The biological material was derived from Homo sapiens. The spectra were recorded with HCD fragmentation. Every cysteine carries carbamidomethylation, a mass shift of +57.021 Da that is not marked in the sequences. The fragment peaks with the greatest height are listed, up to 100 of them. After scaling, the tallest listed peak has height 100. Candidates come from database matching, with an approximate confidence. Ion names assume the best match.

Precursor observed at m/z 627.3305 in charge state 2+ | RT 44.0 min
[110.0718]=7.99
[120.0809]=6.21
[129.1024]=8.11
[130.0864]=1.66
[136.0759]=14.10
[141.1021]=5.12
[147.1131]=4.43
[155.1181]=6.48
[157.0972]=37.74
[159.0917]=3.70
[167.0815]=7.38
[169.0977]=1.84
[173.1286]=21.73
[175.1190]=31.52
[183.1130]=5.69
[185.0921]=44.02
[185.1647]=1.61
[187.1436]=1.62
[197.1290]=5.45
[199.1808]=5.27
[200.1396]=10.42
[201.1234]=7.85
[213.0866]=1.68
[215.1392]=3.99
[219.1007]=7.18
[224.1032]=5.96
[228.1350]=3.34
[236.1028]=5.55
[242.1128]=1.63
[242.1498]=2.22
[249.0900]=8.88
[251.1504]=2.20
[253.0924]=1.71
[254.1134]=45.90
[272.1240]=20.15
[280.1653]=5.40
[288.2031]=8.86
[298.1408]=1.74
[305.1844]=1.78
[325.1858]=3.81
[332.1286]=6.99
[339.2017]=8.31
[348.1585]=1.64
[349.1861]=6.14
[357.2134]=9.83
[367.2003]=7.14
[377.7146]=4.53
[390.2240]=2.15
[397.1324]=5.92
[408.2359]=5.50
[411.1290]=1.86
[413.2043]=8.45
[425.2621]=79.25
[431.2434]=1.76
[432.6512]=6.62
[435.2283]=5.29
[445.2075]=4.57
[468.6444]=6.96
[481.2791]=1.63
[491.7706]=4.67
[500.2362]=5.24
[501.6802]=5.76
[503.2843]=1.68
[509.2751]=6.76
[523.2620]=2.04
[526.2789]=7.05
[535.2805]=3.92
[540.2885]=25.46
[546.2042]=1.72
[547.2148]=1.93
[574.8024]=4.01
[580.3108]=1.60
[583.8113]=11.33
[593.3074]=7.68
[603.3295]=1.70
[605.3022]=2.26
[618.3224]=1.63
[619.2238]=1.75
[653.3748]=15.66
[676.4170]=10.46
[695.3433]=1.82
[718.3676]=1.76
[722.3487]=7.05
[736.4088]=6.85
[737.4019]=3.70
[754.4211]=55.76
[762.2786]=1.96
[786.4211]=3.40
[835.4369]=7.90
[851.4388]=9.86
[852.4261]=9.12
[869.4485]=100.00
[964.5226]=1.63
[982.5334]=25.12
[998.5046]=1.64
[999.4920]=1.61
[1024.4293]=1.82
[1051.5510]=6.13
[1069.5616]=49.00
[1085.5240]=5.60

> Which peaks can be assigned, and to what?
y1 at 175.1190, y2 at 288.2031, y3 at 425.2621, y4 at 540.2885, y5 at 653.3748, y6 at 754.4211, y6²⁺ at 377.7146, y7 at 869.4485, y7²⁺ at 435.2283, y8 at 982.5334, y8²⁺ at 491.7706, y9 at 1069.5616, y9²⁺ at 535.2805, y10²⁺ at 583.8113, b2 at 185.0921, b3 at 272.1240, b5 at 500.2362, y3-NH3 at 408.2359, y4-NH3 at 523.2620, y6-H2O at 736.4088, y7-H2O at 851.4388, y7-NH3 at 852.4261, y8-H2O at 964.5226, y9-H2O at 1051.5510, y9-H2O²⁺ at 526.2789, y10-H2O²⁺ at 574.8024, b2-H2O at 167.0815, b3-H2O at 254.1134, b4-H2O at 367.2003, a2 at 157.0972, p-H2O²⁺ at 618.3224, internal SI-CO at 173.1286, internal SI-H2O at 183.1130, internal TL-CO at 187.1436, internal TL-H2O at 197.1290, internal SI at 201.1234, internal TL at 215.1392, internal HI at 251.1504, internal DH at 253.0924, internal PSID at 413.2043, imm(H) at 110.0718

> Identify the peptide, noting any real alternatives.
SPSIDTLDHIR
Estimated confidence: high, 99%

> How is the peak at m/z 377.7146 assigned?
The peak at m/z 377.7146 belongs to y6²⁺, i.e. the last 6 residues (TLDHIR), charge 2+.

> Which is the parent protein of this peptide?
Serine/threonine-protein phosphatase 2A catalytic subunit alpha isoform (PPP2CA, P67775), residues 171 to 181; number of other genes with the same peptide: 1.

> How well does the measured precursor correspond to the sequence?
The m/z calculates to 627.3279, so the error is +4.2 ppm.

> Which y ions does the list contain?
y1, y2, y3, y4, y5, y6, y7, y8, y9 and y10.